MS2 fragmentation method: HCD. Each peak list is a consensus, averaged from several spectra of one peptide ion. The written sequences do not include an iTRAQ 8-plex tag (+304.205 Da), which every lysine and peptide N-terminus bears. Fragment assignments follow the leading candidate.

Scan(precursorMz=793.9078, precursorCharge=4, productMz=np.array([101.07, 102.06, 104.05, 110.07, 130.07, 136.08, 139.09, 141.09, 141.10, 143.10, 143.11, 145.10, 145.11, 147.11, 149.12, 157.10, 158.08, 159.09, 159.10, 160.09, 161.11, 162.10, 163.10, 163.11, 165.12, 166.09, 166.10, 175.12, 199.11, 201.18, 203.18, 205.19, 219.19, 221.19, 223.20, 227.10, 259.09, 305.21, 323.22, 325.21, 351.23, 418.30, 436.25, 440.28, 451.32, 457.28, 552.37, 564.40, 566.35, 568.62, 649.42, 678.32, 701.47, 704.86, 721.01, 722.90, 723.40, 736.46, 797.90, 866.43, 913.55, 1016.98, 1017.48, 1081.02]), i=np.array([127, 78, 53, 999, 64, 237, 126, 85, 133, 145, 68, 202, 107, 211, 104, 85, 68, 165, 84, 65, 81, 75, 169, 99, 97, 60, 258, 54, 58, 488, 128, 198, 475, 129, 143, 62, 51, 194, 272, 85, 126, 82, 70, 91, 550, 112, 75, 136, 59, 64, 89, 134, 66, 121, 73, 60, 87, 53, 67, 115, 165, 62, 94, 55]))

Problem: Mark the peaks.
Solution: y1 at 451.32, y2 at 564.40, y3 at 701.47, y3^2 at 351.23, y5 at 913.55, y5^2 at 457.28, b1 at 436.25, b10^2 at 704.86, b11^2 at 797.90, b12^2 at 866.43, b14^2 at 1016.98, b14^3 at 678.32, b15^2 at 1081.02, b15^3 at 721.01, Q immonium at 101.07, E immonium at 102.06, M immonium at 104.05, H immonium at 110.07, W immonium at 159.09, tag ion at 305.21, b14^2 isotope at 1017.48

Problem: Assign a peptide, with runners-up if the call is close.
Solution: MTGVTVDREDWHWDQVPDHLK
Estimated confidence: 99%

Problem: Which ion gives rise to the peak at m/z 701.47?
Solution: The annotation at m/z 701.47 is y3, which stands for the last 3 residues (HLK), charge 1+.